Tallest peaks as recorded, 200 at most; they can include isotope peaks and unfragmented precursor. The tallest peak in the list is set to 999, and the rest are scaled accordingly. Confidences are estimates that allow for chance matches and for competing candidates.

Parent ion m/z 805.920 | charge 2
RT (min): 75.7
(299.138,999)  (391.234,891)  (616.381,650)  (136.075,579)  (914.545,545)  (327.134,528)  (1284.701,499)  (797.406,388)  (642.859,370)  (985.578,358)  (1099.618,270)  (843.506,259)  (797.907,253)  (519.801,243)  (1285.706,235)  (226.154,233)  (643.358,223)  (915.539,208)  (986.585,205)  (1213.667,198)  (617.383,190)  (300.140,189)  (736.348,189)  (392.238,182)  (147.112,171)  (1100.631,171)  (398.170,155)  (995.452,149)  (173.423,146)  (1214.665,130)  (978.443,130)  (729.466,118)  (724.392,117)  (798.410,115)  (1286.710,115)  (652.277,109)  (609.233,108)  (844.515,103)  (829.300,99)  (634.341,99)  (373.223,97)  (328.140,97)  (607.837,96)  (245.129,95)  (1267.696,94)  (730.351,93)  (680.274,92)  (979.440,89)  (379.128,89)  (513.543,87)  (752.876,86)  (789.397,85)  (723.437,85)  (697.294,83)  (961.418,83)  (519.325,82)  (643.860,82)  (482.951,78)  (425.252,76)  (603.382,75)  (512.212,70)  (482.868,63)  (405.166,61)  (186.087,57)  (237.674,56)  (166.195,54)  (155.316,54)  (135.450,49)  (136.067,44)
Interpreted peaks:
147.11  y1 +K
391.23  y3 +PF
519.33  y4 +K
616.38  y5 +P
729.47  y6 +L
843.51  y7 +N
914.55  y8 +A
985.58  y9 +A
1099.62  y10 +N
1213.67  y11 +N
1284.70  y12 +A
642.86  y12^2
724.39  y13^2 +Y
327.13  b2 +YY
398.17  b3 +A
512.21  b4 +N
697.29  b6 +NA
995.45  b9 +ANL
373.22  y3-H2O
634.34  y12-NH3^2
609.23  b5-NH3
680.27  b6-NH3
299.14  a2
797.41  precursor-NH3^2
186.09  internal AN
226.15  internal PK
245.13  internal PF
136.08  immonium Y
300.14  a2 M+1
328.14  b2 M+1
392.24  y3 M+1
617.38  y5 M+1
643.36  y12^2 M+1
643.86  y12^2 M+2
797.91  precursor-NH3^2 M+1
798.41  precursor-NH3^2 M+2
844.52  y7 M+1
986.59  y9 M+1
1214.67  y11 M+1
1285.71  y12 M+1
1286.71  y12 M+2
Top candidate: YYANNAANLPKPFK (0.99)
Theoretical neutral mass: 1609.8253 Da
Intensity explained: 79%
Observed mass: 1609.825 Da
Stretches of unproven order: P12-F13

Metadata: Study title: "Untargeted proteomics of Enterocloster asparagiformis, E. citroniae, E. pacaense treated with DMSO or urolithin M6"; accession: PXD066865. Experimental condition: material: cell lysate; treatment: vehicle (DMSO); time: 4 h. Digest: trypsin. These spectra were measured on Orbitrap Fusion.